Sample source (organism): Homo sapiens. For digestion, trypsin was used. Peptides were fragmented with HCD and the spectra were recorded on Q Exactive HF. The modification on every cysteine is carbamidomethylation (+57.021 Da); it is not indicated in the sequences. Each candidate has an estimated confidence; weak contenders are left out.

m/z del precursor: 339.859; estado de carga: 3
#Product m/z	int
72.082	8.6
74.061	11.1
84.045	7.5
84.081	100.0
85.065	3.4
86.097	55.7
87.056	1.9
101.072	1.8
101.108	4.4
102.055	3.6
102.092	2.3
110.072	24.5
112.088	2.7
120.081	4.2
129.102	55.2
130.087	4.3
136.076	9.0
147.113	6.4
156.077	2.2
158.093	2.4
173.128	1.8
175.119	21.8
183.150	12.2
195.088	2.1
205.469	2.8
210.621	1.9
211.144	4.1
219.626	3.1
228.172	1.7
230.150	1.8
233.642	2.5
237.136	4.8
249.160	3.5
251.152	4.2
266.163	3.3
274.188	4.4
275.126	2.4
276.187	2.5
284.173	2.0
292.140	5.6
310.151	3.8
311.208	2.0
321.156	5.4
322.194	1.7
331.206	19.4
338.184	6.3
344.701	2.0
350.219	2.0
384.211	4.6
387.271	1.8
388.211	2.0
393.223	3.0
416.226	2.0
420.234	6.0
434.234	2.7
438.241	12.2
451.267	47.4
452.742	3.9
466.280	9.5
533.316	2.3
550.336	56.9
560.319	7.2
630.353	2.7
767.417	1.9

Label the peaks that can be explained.
- imm V, 72.082
- imm E-H2O, 84.045
- imm L/I, 86.097
- imm N, 87.056
- imm E, 102.055
- imm H, 110.072
- imm R-NH3, 112.088
- y1-NH3+, 158.093
- y1+, 175.119
- b2+, 251.152
- y2+, 274.188
- y6++, 384.211
- y3+, 387.271
- b3+, 388.211
- y7++, 452.742
- y5+, 630.353
- y6+, 767.417

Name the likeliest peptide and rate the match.
1. LHHENIVR | confident